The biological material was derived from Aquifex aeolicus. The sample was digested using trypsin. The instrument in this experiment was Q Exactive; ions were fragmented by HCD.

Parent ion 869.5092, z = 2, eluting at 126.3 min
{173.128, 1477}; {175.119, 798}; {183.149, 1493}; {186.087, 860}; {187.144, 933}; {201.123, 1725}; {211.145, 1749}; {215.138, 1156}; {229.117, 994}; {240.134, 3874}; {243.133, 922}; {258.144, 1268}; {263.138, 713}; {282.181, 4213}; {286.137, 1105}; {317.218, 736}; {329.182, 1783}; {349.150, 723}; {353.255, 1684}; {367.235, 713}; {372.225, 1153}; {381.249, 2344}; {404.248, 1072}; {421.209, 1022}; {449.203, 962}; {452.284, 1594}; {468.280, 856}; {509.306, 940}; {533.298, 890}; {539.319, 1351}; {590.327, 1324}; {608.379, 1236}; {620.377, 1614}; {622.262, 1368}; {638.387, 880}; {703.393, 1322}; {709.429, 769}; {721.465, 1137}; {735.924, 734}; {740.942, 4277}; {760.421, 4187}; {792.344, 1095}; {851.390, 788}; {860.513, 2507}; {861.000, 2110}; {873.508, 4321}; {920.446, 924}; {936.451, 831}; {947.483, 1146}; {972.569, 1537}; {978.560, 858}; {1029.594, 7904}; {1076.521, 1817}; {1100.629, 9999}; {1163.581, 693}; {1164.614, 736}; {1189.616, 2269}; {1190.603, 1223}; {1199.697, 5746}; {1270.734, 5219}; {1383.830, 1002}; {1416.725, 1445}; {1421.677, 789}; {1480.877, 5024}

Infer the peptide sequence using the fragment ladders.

The 2+ precursor ion, m/z 869.5092, has neutral mass 1737.004 Da.

Stepping through the y ions from the C-terminus, beginning from water plus a proton (19.018):
y? 317.218: +298.200 = a gap that this step does not resolve
y? 404.248: +87.030 = S
y? 533.298: +129.050 = E
y? 703.393: +170.095 = a gap (could be A + V, or G + L/I, in either order)
y? 760.421: +57.028 = G
y? 873.508: +113.087 = L/I
y? 972.569: +99.061 = V
y? 1029.594: +57.025 = G
y? 1100.629: +71.035 = A
y? 1199.697: +99.068 = V
y? 1270.734: +71.037 = A
y? 1383.830: +113.096 = L/I
y? 1480.877: +97.047 = P
The last y ion falls 257.13 short of MH+, which corresponds to a gap (could be A + W, or E + K, or R + T, in either order)

Beginning at a proton (1.007), read the b ions from the N-terminus:
b2 258.144: +257.137 = a gap (could be E + K, or R + T, in either order)
b4 468.280: +210.136 = a gap (could be L/I + P, in either order)
b5 539.319: +71.039 = A
b6 638.387: +99.068 = V
b7 709.429: +71.042 = A

So far the sequence reads {257.137}PLAVAGVLG{170.095}ES{298.200}, with masses in place of the unread parts. L is written for L/I.

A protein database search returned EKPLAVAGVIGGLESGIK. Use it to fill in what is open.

The gap of 257.137 is EK, calculated 257.138.
The gap of 170.095 is GL, calculated 170.106.
The gap of 298.200 is GIK, calculated 298.200.
Peptide mass: 1737.004 Da (calculated).

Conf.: confident, 99%
Peak annotations: 1100.629 -> y12; 1029.594 -> y11; 1199.697 -> y13; 1270.734 -> y14; 1480.877 -> y16; 873.508 -> y9; 740.942 -> y16 2+; 282.181 -> internal PLA; 760.421 -> y8; 240.134 -> b2-H2O; 860.513 -> p-H2O 2+; 381.249 -> internal PLAV; 861.000 -> p-NH3 2+; 211.145 -> internal PL; 620.377 -> b6-H2O; 452.284 -> internal PLAVA; 972.569 -> y10; 183.149 -> internal PL-CO; 539.319 -> b5; 703.393 -> y7; 258.144 -> b2; 215.138 -> internal LE-CO; 404.248 -> y4; 1383.830 -> y15; 509.306 -> b11-H2O 2+; 243.133 -> internal LE; 533.298 -> y5; 638.387 -> b6; 468.280 -> b4; 709.429 -> b7; 317.218 -> y3